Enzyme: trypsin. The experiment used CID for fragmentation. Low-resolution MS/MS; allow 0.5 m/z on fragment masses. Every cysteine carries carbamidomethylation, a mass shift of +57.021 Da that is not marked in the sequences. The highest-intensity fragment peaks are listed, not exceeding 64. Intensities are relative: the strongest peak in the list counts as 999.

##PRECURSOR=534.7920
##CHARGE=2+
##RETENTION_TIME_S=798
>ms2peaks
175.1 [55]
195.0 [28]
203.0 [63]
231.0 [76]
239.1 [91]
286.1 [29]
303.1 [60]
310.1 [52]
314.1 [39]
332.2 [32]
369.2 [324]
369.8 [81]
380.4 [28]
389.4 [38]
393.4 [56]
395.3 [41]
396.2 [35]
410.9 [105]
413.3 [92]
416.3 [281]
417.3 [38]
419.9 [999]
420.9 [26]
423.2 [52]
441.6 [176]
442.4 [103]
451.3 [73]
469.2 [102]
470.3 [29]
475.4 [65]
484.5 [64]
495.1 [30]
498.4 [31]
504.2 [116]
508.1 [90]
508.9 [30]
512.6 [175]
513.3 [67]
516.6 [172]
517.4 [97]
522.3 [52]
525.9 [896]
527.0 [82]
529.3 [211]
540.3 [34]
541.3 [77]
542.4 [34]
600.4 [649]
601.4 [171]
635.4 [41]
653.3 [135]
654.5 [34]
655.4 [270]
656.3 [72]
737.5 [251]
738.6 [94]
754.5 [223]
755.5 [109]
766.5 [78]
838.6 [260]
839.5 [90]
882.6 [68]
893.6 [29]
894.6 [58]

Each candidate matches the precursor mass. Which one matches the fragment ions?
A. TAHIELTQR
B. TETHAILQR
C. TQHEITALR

B

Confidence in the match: high
Assigned peaks:
m/z 175.1: y_1
m/z 231.0: b_2
m/z 286.1: y_2-17
m/z 303.1: y_2
m/z 314.1: b_3-18
m/z 332.2: b_3
m/z 369.2: y_6^2
m/z 410.9: y_7-18^2
m/z 416.3: y_3
m/z 417.3: y_3 M+1
m/z 419.9: y_7^2
m/z 451.3: b_4-18
m/z 469.2: b_4
m/z 470.3: b_4 M+1
m/z 525.9: p-18^2
m/z 529.3: y_4
m/z 540.3: b_5
m/z 600.4: y_5
m/z 601.4: y_5 M+1
m/z 635.4: b_6-18
m/z 653.3: b_6
m/z 654.5: b_6 M+1
m/z 737.5: y_6
m/z 738.6: y_6 M+1
m/z 766.5: b_7
m/z 838.6: y_7
m/z 839.5: y_7 M+1
m/z 894.6: b_8